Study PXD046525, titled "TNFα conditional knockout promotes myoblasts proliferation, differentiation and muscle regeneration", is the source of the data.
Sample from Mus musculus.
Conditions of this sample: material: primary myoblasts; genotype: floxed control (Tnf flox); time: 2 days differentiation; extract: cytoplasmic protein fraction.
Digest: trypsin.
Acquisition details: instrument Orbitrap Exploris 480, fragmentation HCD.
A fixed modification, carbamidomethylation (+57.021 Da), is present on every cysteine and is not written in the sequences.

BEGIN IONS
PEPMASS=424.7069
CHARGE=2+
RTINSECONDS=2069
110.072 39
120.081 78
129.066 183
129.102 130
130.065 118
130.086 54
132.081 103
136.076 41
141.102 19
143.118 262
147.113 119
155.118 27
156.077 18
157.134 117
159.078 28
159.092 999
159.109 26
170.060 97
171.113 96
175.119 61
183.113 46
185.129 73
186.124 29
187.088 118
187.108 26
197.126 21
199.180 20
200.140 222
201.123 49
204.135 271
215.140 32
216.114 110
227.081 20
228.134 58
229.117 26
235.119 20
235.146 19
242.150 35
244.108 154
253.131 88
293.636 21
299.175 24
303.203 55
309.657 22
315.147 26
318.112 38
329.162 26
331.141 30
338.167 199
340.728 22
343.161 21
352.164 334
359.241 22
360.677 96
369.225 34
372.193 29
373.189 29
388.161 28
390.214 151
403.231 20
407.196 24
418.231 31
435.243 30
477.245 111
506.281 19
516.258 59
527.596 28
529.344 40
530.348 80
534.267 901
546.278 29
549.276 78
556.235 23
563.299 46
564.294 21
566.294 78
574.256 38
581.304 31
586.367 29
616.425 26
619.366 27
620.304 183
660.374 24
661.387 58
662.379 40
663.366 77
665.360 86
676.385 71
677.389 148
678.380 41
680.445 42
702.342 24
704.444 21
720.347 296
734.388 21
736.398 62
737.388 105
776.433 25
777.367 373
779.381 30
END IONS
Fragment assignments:
* 129.066 = b2
* 129.102 = y1-H2O
* 130.086 = y1-NH3
* 147.113 = y1
* 159.092 = imm. W
* 186.124 = y2-H2O
* 187.108 = y2-NH3
* 204.135 = y2
* 216.114 = internal GW-CO
* 244.108 = internal GW
* 315.147 = b3
* 331.141 = internal WGS
* 352.164 = y6-NH3++
* 360.677 = y6++
* 373.189 = y3-NH3
* 388.161 = internal GWGS
* 390.214 = y3
* 477.245 = y4
* 516.258 = y5-H2O
* 534.267 = y5
* 702.342 = y6-H2O
* 720.347 = y6
* 777.367 = y7
Peptide matches:
#1 AGWGSWGK (confidence 99%)
Modified residues: none; Monoisotopic mass: 847.3977 Da; Intensity explained: 52%; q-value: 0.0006; Protein match: Protein Noxp20 (Fam114a1, Q9D281); Observed mass: 847.399 Da; Peptide ends: one end was not made by the enzyme